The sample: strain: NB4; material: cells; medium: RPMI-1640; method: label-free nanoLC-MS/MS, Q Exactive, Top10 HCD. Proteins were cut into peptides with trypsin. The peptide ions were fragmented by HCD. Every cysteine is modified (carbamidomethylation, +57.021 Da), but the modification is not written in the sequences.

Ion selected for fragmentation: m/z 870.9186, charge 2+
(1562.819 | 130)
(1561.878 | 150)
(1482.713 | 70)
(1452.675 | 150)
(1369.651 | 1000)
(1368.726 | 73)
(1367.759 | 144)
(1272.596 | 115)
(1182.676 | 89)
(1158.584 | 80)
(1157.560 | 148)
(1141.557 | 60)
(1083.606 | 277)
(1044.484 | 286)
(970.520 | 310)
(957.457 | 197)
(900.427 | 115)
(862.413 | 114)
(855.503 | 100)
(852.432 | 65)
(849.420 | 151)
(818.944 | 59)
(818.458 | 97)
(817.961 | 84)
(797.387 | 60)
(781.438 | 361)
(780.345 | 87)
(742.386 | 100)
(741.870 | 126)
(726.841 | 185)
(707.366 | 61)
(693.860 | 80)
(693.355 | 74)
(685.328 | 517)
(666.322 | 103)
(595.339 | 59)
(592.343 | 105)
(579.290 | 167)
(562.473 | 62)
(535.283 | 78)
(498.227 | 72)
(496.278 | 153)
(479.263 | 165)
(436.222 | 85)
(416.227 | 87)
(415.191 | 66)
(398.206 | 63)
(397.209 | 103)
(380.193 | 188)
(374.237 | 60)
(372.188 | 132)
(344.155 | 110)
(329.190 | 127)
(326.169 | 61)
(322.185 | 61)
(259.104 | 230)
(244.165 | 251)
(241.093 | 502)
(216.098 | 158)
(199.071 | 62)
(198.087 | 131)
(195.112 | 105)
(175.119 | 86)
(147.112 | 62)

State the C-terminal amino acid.
R, arginine.

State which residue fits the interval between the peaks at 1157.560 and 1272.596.
It works out to 115.036, which fits aspartate (D) (residue mass 115.027).

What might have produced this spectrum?
[Carbamyl]-SQLPDLSGPHSYSPGR, 0.99

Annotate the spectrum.
175.12 (y1), 241.09 (b2-H2O), 259.10 (b2), 326.17 (int. LPD), 329.19 (y3), 372.19 (b3), 416.23 (y4), 579.29 (y5), 666.32 (y6), 685.33 (y13^2+), 741.87 (y14^2+), 797.39 (y15-NH3^2+), 862.41 (precursor-NH3^2+), 900.43 (y8), 957.46 (y9), 1044.48 (y10), 1157.56 (y11), 1272.60 (y12), 1369.65 (y13)

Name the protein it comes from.
Ankyrin repeat and LEM domain-containing protein 2 (ANKLE2, Q86XL3), residues 884 to 899.

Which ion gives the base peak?
At m/z 1369.651 the ion is y13, which denotes the last 13 residues (PDLSGPHSYSPGR), charge 1+.

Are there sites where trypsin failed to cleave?
None.

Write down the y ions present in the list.
y1, y3, y4, y5, y6, y8, y9, y10, y11, y12, y13 and y14.